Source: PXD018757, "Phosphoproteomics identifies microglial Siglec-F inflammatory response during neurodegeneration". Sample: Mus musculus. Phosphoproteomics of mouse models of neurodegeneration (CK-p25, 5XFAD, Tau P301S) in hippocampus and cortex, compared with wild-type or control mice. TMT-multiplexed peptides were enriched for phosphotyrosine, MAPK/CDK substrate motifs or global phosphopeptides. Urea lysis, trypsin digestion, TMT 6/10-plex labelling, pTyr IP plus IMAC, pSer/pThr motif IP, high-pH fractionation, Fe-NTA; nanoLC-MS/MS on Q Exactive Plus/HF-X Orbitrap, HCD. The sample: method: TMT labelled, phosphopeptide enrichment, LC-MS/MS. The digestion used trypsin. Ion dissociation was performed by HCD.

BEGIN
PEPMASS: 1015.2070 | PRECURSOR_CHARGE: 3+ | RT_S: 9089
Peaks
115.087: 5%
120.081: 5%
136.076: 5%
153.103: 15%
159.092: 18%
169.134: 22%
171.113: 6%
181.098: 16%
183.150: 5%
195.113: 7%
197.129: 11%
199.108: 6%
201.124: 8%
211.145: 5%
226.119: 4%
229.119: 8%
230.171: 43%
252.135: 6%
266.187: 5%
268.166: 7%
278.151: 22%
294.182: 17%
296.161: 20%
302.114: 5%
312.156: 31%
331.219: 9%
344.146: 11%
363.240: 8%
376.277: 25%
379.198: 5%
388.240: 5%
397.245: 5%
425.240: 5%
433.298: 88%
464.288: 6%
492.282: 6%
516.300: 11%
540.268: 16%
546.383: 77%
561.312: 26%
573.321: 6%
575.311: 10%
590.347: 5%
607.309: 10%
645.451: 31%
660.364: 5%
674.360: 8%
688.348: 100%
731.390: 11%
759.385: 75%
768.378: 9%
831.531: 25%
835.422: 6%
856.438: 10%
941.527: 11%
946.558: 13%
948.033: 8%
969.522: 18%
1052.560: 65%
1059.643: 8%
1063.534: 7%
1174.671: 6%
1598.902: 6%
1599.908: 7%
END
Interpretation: [TMT6plex]-TGQGDAPLT[Phospho]PPTPVDLDLDWVLGK[TMT6plex]
Assignment confidence: 0.98
Mods: a TMT 6/10/11-plex tag on the N-terminus, phosphorylation on T9 and a TMT 6/10/11-plex tag on K24
Molecular formula: C129[13C]8H218N29[15N]2O44P
Calculated monoisotopic mass: 3042.5721 Da
Protein's organism: Mus musculus
Interpreted peaks:
376.28	y1
433.30	y2
546.38	y3
645.45	y4
831.53	y5
946.56	y6
1059.64	y7
1174.67	y8
1598.90	y12
331.22	b1
388.24	b2
516.30	b3
573.32	b4
688.35	b5
759.39	b6
856.44	b7
969.52	b8
1052.56	b9-H3PO4
731.39	a6
941.53	a8
169.13	int. PV-CO
171.11	int. LG
181.10	int. PT-H2O
183.15	int. PL-CO
195.11	int. PP
197.13	int. PV
199.11	int. PT
201.12	int. DL-CO
211.15	int. PL
229.12	int. DL
278.15	int. PPT-H2O
296.16	int. PPT
302.11	int. DW
312.16	int. PVD
344.15	int. DLD
425.24	int. PVDL
492.28	int. PPTPV
540.27	int. PVDLD
607.31	int. PPTPVD
159.09	imm W
230.17	cleaved tag
1599.91	y12 isotope